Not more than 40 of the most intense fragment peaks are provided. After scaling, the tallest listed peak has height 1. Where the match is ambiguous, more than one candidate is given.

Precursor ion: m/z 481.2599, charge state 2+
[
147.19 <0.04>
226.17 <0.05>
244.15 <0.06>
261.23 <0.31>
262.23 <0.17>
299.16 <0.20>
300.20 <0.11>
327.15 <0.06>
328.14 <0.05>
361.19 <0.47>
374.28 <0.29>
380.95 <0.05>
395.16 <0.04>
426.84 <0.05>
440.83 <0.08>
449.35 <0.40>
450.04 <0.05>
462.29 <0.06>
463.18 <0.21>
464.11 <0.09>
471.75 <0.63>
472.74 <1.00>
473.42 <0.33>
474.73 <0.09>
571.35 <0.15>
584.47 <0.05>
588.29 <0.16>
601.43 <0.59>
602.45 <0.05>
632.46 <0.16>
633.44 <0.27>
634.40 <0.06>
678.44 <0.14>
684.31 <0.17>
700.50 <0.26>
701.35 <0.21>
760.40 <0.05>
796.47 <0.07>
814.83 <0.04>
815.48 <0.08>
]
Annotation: {"y1": 147.19, "y2": 261.23, "y3": 374.28, "y4": 473.42, "y5": 601.43, "y6": 700.50, "b3": 361.19, "b5": 588.29, "b7": 815.48, "y5-NH3": 584.47, "y7-H2O": 796.47, "b5-NH3": 571.35, "b6-NH3": 684.31, "precursor-H2O 2+": 472.74, "y5 13C": 602.45}
Match: M[+15.9949]NVQVINK
Est. probability: 99%
Modified residues: oxidation on M1; Elemental formula: C40H72N12O13S; Explained intensity: 54%; Bonds covered: 6 of 7; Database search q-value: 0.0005; From protein: Deoxyuridine 5'-triphosphate nucleotidohydrolase (dut, Q8A245); Stretches of unproven order: M1-N2

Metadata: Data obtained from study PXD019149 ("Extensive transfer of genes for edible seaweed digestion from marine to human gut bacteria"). Material from Bacteroides thetaiotaomicron was analysed. The sample: strain: 3731. The protease here was trypsin. Instrument = LTQ Orbitrap Classic; fragmentation = CID. Fragments were measured at unit resolution, so match them within 0.5 m/z.